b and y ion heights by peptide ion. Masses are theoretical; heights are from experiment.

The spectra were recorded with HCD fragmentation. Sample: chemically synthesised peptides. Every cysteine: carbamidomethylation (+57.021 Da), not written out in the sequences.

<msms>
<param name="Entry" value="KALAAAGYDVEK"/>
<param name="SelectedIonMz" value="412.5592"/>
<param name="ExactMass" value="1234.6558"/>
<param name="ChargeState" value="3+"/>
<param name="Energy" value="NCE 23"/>
<mass_to_charge>455.298 710.336 490.251 653.314 583.356 384.261 526.335 375.224 781.373 276.155 327.161 391.190 263.671 147.113 861.446 355.671</mass_to_charge>
<intensity>1.00 0.85 0.50 0.30 0.26 0.25 0.19 0.13 0.13 0.10 0.10 0.09 0.07 0.06 0.04 0.02</intensity>
<label>"b5" "y6" "y4" "y5" "b7" "b4" "b6" "y3" "y7" "y2" "y5^2" "y7^2" "b6^2" "y1" "b9" "y6^2"</label>
</msms>

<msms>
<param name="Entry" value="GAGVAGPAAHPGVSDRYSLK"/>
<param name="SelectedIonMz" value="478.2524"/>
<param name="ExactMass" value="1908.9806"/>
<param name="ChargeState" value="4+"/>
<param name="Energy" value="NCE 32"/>
<mass_to_charge>499.932 561.301 518.939 1121.595 700.868 186.087 749.394 129.066 813.423 777.905 629.831 665.349 147.113 285.156 542.618 1024.542 868.452 333.700 356.193 420.223 512.775 260.197 443.902 467.581 510.292 967.521 1258.654 347.229</mass_to_charge>
<intensity>1.00 0.92 0.60 0.60 0.52 0.39 0.37 0.35 0.33 0.32 0.29 0.29 0.19 0.18 0.14 0.12 0.09 0.05 0.04 0.04 0.04 0.03 0.03 0.03 0.03 0.03 0.03 0.01</intensity>
<label>"y14^3" "y10^2" "y15^3" "y10" "y13^2" "b3" "y14^2" "b2" "y16^2" "y15^2" "y11^2" "y12^2" "y1" "b4" "y16^3" "y9" "y7" "y5^2" "b5" "y11^3" "y9^2" "y2" "y12^3" "y13^3" "y4" "y8" "y11" "y3"</label>
</msms>

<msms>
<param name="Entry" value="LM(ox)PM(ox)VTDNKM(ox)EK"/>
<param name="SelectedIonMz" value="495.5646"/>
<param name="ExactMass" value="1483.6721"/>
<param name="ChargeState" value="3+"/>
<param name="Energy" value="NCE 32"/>
<mass_to_charge>612.784 881.403 261.127 980.472 780.356 147.113 665.329 423.191 505.215 604.283 564.257 276.155 686.301 358.180 1127.507</mass_to_charge>
<intensity>1.00 0.57 0.44 0.41 0.31 0.28 0.22 0.19 0.19 0.16 0.12 0.09 0.09 0.08 0.08</intensity>
<label>"y10^2" "y7" "b2" "y8" "y6" "y1" "y5" "y3" "b4" "b5" "y9^2" "y2" "y11^2" "b3" "y9"</label>
</msms>

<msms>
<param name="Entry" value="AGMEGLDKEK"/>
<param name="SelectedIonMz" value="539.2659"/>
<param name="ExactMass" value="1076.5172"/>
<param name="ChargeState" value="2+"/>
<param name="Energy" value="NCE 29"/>
<mass_to_charge>689.383 818.425 503.747 475.237 147.113 404.250 519.277 949.466 931.419 260.106 409.716 129.066 389.149 276.155 632.361 1006.487</mass_to_charge>
<intensity>1.00 0.80 0.72 0.61 0.54 0.25 0.21 0.20 0.19 0.18 0.16 0.13 0.13 0.12 0.05 0.04</intensity>
<label>"y6" "y7" "y9^2" "y8^2" "y1" "y3" "y4" "y8" "b9" "b3" "y7^2" "b2" "b4" "y2" "y5" "y9"</label>
</msms>

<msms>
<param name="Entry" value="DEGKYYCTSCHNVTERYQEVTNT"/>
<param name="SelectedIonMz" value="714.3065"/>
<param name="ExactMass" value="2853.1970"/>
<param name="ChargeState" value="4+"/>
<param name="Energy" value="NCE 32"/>
<mass_to_charge>807.667 120.066 245.077 840.690 764.653 593.257 234.108 758.285 430.193 756.320 701.264 1210.997 809.011 874.373 302.098 912.387 335.156 807.819 913.731 667.612 670.328 458.679</mass_to_charge>
<intensity>1.00 0.83 0.39 0.34 0.28 0.25 0.23 0.22 0.16 0.16 0.14 0.14 0.12 0.12 0.09 0.08 0.06 0.06 0.05 0.03 0.03 0.02</intensity>
<label>"b19^3" "y1" "b2" "b20^3" "b18^3" "b5" "y2" "b12^2" "b4" "b6" "b11^2" "b19^2" "y19^3" "b21^3" "b3" "b22^3" "y3" "b13^2" "y22^3" "b16^3" "y11^2" "b7^2"</label>
</msms>

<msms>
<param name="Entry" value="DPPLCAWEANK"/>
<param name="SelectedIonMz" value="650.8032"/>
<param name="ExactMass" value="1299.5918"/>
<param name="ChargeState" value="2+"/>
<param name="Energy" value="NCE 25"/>
<mass_to_charge>1088.519 544.763 593.290 213.087 878.383 310.140 991.467 718.352 423.224 647.315 332.193 461.235 261.156 583.254 654.292 969.413 840.371 1040.451 147.113 1154.494</mass_to_charge>
<intensity>1.00 0.80 0.55 0.36 0.35 0.17 0.17 0.14 0.13 0.12 0.09 0.09 0.07 0.07 0.07 0.06 0.05 0.05 0.04 0.02</intensity>
<label>"y9" "y9^2" "y10^2" "b2" "y7" "b3" "y8" "y6" "b4" "y5" "y3" "y4" "y2" "b5" "b6" "b8" "b7" "b9" "y1" "b10"</label>
</msms>

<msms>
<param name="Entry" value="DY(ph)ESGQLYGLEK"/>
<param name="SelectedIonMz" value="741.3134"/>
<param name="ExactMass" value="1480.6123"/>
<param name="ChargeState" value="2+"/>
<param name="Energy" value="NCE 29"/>
<mass_to_charge>994.520 359.064 446.261 609.324 1123.563 488.106 907.488 722.408 147.113 276.155 575.138 850.467 873.303 389.239 760.219 632.160 1036.366 1206.471 1335.514</mass_to_charge>
<intensity>1.00 0.90 0.68 0.67 0.64 0.63 0.63 0.50 0.22 0.18 0.15 0.13 0.13 0.09 0.09 0.03 0.02 0.02 0.02</intensity>
<label>"y9" "b2" "y4" "y5" "y10" "b3" "y8" "y6" "y1" "y2" "b4" "y7" "b7" "y3" "b6" "b5" "b8" "b10" "b11"</label>
</msms>

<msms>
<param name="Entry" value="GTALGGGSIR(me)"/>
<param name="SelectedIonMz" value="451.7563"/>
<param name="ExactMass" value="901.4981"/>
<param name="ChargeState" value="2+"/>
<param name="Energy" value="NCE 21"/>
<mass_to_charge>560.315 503.294 673.399 230.114 343.198 372.722 744.436 337.203 446.272 159.076 400.219 189.135 389.251</mass_to_charge>
<intensity>1.00 0.23 0.22 0.15 0.14 0.09 0.09 0.08 0.05 0.04 0.04 0.01 0.01</intensity>
<label>"y6" "y5" "y7" "b3" "b4" "y8^2" "y8" "y7^2" "y4" "b2" "b5" "y1" "y3"</label>
</msms>

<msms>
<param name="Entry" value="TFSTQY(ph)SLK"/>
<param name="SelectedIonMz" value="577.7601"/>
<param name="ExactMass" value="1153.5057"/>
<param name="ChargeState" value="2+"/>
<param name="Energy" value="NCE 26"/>
<mass_to_charge>906.397 249.123 819.365 527.236 590.259 718.317 336.155 453.702 147.113 347.229 410.186 1053.465 260.197</mass_to_charge>
<intensity>1.00 0.41 0.18 0.09 0.09 0.08 0.06 0.05 0.04 0.03 0.02 0.02 0.01</intensity>
<label>"y7" "b2" "y6" "y8^2" "y4" "y5" "b3" "y7^2" "y1" "y3" "y6^2" "y8" "y2"</label>
</msms>

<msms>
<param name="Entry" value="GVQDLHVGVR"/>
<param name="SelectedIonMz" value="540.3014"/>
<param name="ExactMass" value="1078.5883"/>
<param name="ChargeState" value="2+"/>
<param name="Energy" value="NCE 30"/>
<mass_to_charge>567.336 795.447 462.257 923.506 453.246 331.209 430.277 680.420 157.097 175.119 400.183 650.326 749.394 285.156 340.714 284.172 398.227 511.791 905.484 513.267 274.187 806.416</mass_to_charge>
<intensity>1.00 1.00 0.72 0.70 0.69 0.64 0.60 0.57 0.35 0.26 0.26 0.24 0.21 0.20 0.15 0.13 0.13 0.13 0.12 0.08 0.06 0.03</intensity>
<label>"y5" "y7" "y8^2" "y8" "b9^2" "y3" "y4" "y6" "b2" "y1" "b4" "b6" "b7" "b3" "y6^2" "y5^2" "y7^2" "y9^2" "b9" "b5" "y2" "b8"</label>
</msms>